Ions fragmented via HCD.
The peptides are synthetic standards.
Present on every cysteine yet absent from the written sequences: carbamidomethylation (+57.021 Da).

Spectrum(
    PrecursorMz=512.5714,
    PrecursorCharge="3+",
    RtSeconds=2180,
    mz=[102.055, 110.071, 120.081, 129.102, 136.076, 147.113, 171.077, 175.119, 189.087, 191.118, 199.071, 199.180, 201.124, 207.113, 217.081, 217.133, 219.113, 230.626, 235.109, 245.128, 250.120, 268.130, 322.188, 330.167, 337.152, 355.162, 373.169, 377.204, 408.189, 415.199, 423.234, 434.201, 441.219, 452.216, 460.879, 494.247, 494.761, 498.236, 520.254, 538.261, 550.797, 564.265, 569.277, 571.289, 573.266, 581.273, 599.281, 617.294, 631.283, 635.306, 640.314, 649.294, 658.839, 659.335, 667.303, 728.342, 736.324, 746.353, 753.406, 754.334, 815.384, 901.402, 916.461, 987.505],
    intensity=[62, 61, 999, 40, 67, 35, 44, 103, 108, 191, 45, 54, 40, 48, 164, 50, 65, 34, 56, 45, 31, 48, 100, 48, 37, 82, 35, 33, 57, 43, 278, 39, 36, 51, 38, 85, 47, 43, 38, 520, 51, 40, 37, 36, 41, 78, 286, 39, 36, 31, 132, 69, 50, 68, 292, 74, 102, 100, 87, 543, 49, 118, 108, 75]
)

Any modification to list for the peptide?
No, none.

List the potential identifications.
TTTSPFFSEDTFR, confident, 99%

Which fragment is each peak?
[(102.06, "Imm-E"), (120.08, "Imm-F"), (171.08, "TS-H2O internal"), (175.12, "y_1"), (189.09, "TS internal"), (199.07, "SE-H2O internal"), (207.11, "FS-CO internal"), (217.08, "SE internal"), (217.13, "PF-CO internal"), (235.11, "FS internal"), (245.13, "PF internal"), (322.19, "y_2"), (373.17, "b_4-H2O"), (423.23, "y_3"), (520.25, "y_4-H2O"), (538.26, "y_4"), (564.27, "y_9-H2O 2+"), (573.27, "y_9 2+"), (617.29, "b_6-H2O"), (635.31, "b_6"), (649.29, "y_5-H2O"), (667.30, "y_5"), (736.32, "y_6-H2O"), (754.33, "y_6"), (901.40, "y_7")]

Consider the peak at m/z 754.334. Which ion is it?
You are looking at y_6 at m/z 754.334, which corresponds to the last 6 residues (SEDTFR), charge 1+.

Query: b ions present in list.
b6.

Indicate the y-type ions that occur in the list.
y1, y2, y3, y4, y5, y6, y7 and y9.